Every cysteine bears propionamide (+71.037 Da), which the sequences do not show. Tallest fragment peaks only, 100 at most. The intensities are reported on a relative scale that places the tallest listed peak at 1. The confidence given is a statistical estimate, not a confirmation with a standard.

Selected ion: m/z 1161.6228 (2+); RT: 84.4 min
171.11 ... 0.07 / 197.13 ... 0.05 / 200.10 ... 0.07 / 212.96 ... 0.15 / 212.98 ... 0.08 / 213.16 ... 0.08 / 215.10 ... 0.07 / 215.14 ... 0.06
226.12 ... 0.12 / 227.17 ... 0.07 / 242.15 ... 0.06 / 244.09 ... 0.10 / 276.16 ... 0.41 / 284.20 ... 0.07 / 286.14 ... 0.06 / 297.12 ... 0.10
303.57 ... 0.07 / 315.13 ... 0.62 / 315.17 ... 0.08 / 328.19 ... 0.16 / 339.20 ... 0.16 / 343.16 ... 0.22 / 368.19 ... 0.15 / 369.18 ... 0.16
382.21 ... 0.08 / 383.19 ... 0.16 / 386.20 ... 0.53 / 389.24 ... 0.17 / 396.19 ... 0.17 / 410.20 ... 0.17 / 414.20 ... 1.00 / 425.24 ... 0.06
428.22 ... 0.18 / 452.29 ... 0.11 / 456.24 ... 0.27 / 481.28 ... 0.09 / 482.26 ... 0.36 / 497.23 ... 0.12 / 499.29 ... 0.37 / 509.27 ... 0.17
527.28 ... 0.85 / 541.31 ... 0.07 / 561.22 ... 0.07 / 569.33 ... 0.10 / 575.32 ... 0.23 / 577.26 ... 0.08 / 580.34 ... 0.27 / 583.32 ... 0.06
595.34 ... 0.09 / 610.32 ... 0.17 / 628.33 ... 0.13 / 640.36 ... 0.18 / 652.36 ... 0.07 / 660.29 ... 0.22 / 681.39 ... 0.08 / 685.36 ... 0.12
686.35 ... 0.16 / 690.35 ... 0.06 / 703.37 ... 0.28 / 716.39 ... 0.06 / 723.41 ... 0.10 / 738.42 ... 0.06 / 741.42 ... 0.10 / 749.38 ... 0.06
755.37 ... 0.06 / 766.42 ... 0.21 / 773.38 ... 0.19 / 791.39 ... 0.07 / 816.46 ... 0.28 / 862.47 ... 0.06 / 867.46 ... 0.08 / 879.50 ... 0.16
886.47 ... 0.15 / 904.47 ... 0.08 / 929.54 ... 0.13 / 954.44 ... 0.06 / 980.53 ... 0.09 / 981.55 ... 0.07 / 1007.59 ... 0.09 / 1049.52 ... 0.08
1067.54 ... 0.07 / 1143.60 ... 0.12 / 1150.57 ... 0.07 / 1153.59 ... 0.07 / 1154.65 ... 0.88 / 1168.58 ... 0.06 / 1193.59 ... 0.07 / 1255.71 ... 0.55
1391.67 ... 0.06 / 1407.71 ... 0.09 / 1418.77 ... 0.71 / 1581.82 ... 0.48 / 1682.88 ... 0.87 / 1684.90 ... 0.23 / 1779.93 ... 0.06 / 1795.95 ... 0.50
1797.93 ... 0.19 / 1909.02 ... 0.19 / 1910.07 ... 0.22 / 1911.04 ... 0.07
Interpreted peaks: b5 = 414.20, y9 = 1154.65, y13 = 1682.88, b6 = 527.28, y11 = 1418.77, b4 = 315.13, y10 = 1255.71, a5 = 386.20, y14 = 1795.95, y12 = 1581.82, y2 = 276.16, a6 = 499.29, y6 = 816.46, y5 = 703.37, internal PQLLQ = 580.34, y4 = 575.32, internal GADV = 343.16, internal PQLLQW = 766.42, y15 = 1909.02, b7 = 640.36, y3 = 389.24, b6-H2O = 509.27, b5-H2O = 396.19, internal DVI = 328.19, y5-NH3 = 686.35, internal PQL = 339.20, b9-H2O = 886.47, y7 = 929.54, internal PQ = 226.12, y5-H2O = 685.36, internal GAD = 244.09, b8-H2O = 723.41, b4-H2O = 297.12, b8 = 741.42, b10-H2O = 1049.52, internal VI = 213.16, b9 = 904.47, internal DV = 215.10, b3 = 200.10, b10 = 1067.54, internal II = 227.17, b11-H2O = 1150.57, internal LLQW = 541.31, internal ADV = 286.14, b11 = 1168.58, internal IT = 215.14, internal QL = 242.15, internal IT-H2O = 197.13
Plausible peptides: {"AGADVIITYYTPQLLQWLKE": 0.99}
Backbone bonds with an ion: 15 of 19
Taxon: Bos taurus
Precursor neutral mass: 2321.231 Da
Order not shown by the fragments: A1-A3, P12-Q13, K19-E20

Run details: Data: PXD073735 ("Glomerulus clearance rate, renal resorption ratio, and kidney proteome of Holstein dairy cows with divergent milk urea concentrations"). Material from Bos taurus was analysed. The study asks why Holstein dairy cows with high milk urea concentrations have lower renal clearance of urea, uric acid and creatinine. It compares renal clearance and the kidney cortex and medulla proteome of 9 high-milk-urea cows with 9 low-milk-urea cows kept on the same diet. Conditions of this sample: strain: German Holstein; material: kidney cortex and medulla; medium: total mixed ration, 15% crude protein. Protease used: trypsin. Note that the instrument was Q Exactive HF.